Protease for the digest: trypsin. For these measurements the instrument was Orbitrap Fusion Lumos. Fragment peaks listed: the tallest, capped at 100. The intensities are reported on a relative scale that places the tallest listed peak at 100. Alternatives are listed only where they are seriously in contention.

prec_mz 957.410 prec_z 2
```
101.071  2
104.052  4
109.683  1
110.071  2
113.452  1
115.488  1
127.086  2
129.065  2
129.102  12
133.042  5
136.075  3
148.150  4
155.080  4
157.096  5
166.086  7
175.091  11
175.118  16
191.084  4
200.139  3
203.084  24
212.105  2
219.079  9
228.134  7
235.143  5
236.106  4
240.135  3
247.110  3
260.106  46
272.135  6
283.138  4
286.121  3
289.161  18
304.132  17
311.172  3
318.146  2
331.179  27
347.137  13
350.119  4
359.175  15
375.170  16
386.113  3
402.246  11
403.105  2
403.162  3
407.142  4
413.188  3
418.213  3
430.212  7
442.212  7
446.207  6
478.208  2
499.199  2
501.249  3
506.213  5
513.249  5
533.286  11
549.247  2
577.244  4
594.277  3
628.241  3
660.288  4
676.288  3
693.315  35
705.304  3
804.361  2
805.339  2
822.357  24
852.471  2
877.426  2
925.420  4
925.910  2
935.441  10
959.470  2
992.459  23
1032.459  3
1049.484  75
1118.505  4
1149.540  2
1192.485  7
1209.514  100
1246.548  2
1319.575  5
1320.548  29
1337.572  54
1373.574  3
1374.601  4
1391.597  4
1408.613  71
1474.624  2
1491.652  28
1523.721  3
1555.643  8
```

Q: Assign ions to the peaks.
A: 101.071 -> imm. Q; 104.052 -> imm. M; 129.065 -> int. AG; 129.102 -> int. GV-CO; 133.042 -> imm. C(cam); 157.096 -> int. GV; 175.091 -> a2; 175.118 -> y1; 191.084 -> int. M(ox)A-CO; 200.139 -> int. LN-CO; 203.084 -> b2; 219.079 -> int. M(ox)A; 228.134 -> int. LN; 247.110 -> int. VM(ox); 260.106 -> b3; 272.135 -> y2-NH3; 289.161 -> y2; 304.132 -> int. GVM(ox); 318.146 -> int. VM(ox)A; 331.179 -> a4; 347.137 -> int. M(ox)AQ; 359.175 -> b4; 375.170 -> int. AGVM(ox); 402.246 -> y3; 403.162 -> int. LEC(cam); 442.212 -> b5-CH4SO; 446.207 -> int. VM(ox)AQ; 506.213 -> b5; 513.249 -> b6-CH4SO; 533.286 -> y4; 549.247 -> a6; 577.244 -> b6; 660.288 -> y11-H2O 2+; 676.288 -> y5-NH3; 693.315 -> y5; 705.304 -> b7; 822.357 -> y6; 935.441 -> y7; 992.459 -> y8; 1032.459 -> y9-NH3; 1049.484 -> y9; 1192.485 -> y10-NH3; 1209.514 -> y10; 1320.548 -> y11-NH3; 1337.572 -> y11; 1408.613 -> y12; 1491.652 -> y13-CH4SO; 1555.643 -> y13

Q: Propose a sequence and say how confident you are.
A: MAGVM(ox)AQC(cam)GGLEC(cam)MLNR
ID confidence: 99%

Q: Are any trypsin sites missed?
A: There are none.

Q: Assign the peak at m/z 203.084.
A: The signal at m/z 203.084 corresponds to b2, namely the first 2 residues (MA), charge 1+.

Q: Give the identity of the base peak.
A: That peak, m/z 1209.514, is y10: the last 10 residues (CGGLECMLNR), charge 1+.

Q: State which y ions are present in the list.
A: y1, y2, y3, y4, y5, y6, y7, y8, y9, y10, y11, y12 and y13.